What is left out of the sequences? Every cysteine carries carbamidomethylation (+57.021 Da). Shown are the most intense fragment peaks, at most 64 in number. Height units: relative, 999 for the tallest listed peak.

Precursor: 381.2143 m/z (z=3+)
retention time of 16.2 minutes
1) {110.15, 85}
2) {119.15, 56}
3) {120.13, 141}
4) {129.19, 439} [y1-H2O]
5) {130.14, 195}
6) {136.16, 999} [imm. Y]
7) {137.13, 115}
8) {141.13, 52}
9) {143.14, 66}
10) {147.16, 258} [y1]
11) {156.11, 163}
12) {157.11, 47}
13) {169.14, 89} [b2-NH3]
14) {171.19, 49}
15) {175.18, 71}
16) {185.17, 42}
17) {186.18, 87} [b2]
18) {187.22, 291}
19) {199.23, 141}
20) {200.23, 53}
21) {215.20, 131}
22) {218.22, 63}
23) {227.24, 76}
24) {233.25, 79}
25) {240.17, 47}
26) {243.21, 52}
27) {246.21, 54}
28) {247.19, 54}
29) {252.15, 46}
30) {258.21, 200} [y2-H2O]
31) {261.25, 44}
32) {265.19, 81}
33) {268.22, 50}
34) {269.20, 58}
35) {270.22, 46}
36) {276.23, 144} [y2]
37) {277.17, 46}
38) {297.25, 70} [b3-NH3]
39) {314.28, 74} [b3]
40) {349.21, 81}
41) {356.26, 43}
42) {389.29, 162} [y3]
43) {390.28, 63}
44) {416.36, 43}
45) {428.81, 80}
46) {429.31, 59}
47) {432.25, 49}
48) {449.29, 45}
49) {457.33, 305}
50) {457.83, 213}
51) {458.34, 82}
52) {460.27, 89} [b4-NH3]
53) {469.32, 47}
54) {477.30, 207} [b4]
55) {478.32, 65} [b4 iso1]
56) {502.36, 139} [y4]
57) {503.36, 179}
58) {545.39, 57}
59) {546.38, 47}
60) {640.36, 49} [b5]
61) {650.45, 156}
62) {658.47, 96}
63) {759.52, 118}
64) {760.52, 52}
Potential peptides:
1. KGQYYLLEK [firm, 99%]
Precursor error: +2.8 ppm
Intensity explained: 42%
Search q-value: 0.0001
Protein's organism: Nitrosopumilus maritimus
Order not fixed by the main ion series: K1-G2

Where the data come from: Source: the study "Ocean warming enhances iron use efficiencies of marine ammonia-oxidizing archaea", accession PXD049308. Organism of origin: Nitrosopumilus maritimus SCM1. Sample conditions: strain: SCM1; material: whole cells; medium: trace metal clean medium with 1 mM ammonia. Peptides were produced with trypsin as the protease. Measurements were performed with Orbitrap Fusion as the instrument. Fragments were measured at unit resolution, so match them within 0.5 m/z.